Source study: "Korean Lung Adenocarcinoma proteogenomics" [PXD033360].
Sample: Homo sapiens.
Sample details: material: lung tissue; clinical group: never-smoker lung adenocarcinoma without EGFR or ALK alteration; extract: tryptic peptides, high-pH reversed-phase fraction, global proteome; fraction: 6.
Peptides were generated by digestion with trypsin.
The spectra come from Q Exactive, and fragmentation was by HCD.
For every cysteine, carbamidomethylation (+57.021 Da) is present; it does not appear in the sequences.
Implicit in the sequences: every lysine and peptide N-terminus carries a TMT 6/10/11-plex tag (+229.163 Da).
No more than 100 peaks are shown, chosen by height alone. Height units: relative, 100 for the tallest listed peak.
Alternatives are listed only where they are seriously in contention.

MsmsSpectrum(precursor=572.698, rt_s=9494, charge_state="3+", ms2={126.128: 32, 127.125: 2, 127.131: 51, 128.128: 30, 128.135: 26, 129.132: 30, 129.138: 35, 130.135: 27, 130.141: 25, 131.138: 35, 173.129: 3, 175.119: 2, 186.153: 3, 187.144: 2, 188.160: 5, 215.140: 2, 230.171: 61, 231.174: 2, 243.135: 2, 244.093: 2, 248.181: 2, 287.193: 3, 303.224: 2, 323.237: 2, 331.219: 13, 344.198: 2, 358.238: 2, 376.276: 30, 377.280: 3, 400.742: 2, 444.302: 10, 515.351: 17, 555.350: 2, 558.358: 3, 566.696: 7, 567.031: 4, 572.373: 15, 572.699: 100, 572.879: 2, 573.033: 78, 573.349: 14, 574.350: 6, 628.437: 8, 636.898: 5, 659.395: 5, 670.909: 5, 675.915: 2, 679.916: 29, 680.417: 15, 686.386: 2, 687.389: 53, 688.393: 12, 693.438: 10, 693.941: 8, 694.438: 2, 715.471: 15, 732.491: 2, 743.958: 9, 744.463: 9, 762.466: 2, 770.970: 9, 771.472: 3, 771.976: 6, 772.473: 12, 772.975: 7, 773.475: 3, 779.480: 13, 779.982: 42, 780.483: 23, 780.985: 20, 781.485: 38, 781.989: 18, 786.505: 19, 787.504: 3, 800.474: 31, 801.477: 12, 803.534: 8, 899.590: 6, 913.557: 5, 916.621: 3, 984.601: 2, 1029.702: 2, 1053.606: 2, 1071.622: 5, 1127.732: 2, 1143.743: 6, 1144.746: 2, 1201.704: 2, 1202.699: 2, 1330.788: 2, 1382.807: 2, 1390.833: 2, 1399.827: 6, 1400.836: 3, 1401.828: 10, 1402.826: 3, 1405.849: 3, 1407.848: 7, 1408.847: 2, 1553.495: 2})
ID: TLENLLASIRK [almost certain]
Calculated monoisotopic mass: 1715.0711 Da; Share of listed intensity explained: 71%; Bonds covered: 9 of 10; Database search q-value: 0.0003; From protein: Coiled-coil and C2 domain-containing protein 1A (CC2D1A, Q6P1N0); Taxon: Homo sapiens; Neutral mass: 1715.072 Da; Order not fixed by the main ion series: I9-R10
Peaks accounted for:
| m/z | ion |
|---|---|
| 572.70 | p+++ |
| 573.03 | p+++ isotope |
| 230.17 | intact tag |
| 687.39 | b4 |
| 127.13 | reporter ion |
| 129.14 | reporter ion |
| 131.14 | reporter ion |
| 126.13 | reporter ion |
| 800.47 | b5 |
| 128.13 | reporter ion |
| 376.28 | y1 |
| 129.13 | reporter ion |
| 130.14 | reporter ion |
| 128.14 | reporter ion |
| 130.14 | reporter ion |
| 786.51 | y5-NH3 |
| 515.35 | y7++ |
| 715.47 | y4-NH3 |
| 331.22 | b1 |
| 688.39 | b4 isotope |
| 801.48 | b5 isotope |
| 772.47 | a5 |
| 693.44 | y10++ |
| 444.30 | b2 |
| 693.94 | y10++ isotope |
| 628.44 | y3-NH3 |
| 803.53 | y5 |
| 566.70 | p-H2O+++ |
| 899.59 | y6-NH3 |
| 1143.74 | y8 |
| 659.40 | a4 |
| 913.56 | b6 |
| 636.90 | y9++ |
| 670.91 | b10++ |
| 1071.62 | b8 |
| 567.03 | p-H2O+++ isotope |
| 787.50 | y5-NH3 isotope |
| 773.48 | a5 isotope |
| 916.62 | y6 |
| 377.28 | y1 isotope |
| 303.22 | a1 |
| 127.13 | reporter ion |
| 694.44 | y10++ 2nd isotope |
| 358.24 | y4-NH3++ |
| 732.49 | y4 |
| 243.14 | int. LE |
| 1053.61 | b8-H2O |
| 231.17 | intact tag isotope |
| 244.09 | int. EN |
| 984.60 | b7 |
| 323.24 | y3++ |
| 1029.70 | y7 |
| 215.14 | int. LE-CO |
| 1144.75 | y8 isotope |